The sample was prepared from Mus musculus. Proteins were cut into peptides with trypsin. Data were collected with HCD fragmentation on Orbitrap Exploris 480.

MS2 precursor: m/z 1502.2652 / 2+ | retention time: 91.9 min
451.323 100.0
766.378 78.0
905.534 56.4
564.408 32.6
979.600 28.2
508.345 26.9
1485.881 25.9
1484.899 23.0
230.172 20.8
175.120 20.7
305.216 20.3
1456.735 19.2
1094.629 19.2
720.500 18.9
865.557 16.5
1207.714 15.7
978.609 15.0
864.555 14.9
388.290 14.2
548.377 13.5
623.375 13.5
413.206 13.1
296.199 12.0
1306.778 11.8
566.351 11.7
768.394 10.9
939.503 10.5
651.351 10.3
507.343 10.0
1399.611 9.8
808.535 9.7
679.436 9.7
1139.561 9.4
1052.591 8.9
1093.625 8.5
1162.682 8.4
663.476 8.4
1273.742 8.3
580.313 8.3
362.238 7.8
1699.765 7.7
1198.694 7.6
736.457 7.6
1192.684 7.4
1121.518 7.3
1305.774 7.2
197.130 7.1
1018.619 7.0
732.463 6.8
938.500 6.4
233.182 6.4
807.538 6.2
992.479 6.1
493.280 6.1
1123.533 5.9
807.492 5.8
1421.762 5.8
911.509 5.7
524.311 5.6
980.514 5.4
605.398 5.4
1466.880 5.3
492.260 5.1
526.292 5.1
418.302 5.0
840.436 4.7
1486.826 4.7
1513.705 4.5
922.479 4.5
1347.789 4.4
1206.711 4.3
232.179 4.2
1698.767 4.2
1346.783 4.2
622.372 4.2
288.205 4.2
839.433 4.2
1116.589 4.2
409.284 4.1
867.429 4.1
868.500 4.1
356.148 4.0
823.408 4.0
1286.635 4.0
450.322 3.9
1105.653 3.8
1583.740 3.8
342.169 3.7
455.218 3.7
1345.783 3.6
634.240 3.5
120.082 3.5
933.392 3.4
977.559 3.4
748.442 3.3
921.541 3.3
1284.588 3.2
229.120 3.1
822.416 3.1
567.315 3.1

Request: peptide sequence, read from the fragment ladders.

The precursor at m/z 1502.2652 with charge 2+ has a neutral mass of 3002.516 Da.

y series read C-terminus first; origin at water plus a proton (19.018):
y1 451.323: +432.305 = K(+304.21)
y2 566.351: +115.028 = D
y3 679.436: +113.085 = L/I
y5 905.534: +226.098 = a gap, perhaps E + P
y6 1018.619: +113.085 = L/I
y7 1105.653: +87.034 = S
y8 1192.684: +87.031 = S
y9 1305.774: +113.090 = L/I
Last y ion to whole peptide (MH+): 1697.75 = an open gap

b-ion series, N-terminus onward, starting at 1.007 (a proton):
b1 362.238: +361.231 = G with the terminal +304.21
b2 493.280: +131.042 = M
b3 580.313: +87.033 = S
b4 651.351: +71.038 = A
b5 766.378: +115.027 = D
b7 992.479: +226.101 = a gap, perhaps E + P
b8 1121.518: +129.039 = E
b9 1284.588: +163.070 = Y
b10 1399.611: +115.023 = D
b12 1583.740: +184.129 = a gap, perhaps A + L/I
b13 1698.767: +115.027 = D

These singly charged ions give only part of the sequence: (+304.21)-GMSAD(226.101 Da)EYD(184.129 Da)DLSSL(226.098 Da)LDK(+304.21). Read L as L or I.

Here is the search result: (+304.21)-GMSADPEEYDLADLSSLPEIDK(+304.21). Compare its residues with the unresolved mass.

- PE: calculated 226.095, observed 226.101
- LA: calculated 184.121, observed 184.129
- PE: calculated 226.095, observed 226.098
Total: 3002.493 Da calculated, 3002.516 Da from the precursor.

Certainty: 99%
Peak assignments:
* 451.323 = y1
* 766.378 = b5
* 905.534 = y5
* 305.216 = cleaved tag
* 566.351 = y2
* 651.351 = b4
* 1399.611 = b10
* 679.436 = y3
* 580.313 = b3
* 362.238 = b1
* 1699.765 = b13 M+1
* 1192.684 = y8
* 1121.518 = b8
* 1305.774 = y9
* 1018.619 = y6
* 992.479 = b7
* 493.280 = b2
* 1698.767 = b13
* 356.148 = internal PEE
* 1105.653 = y7
* 1583.740 = b12
* 455.218 = internal PEID
* 634.240 = internal PEEYD
* 1284.588 = b9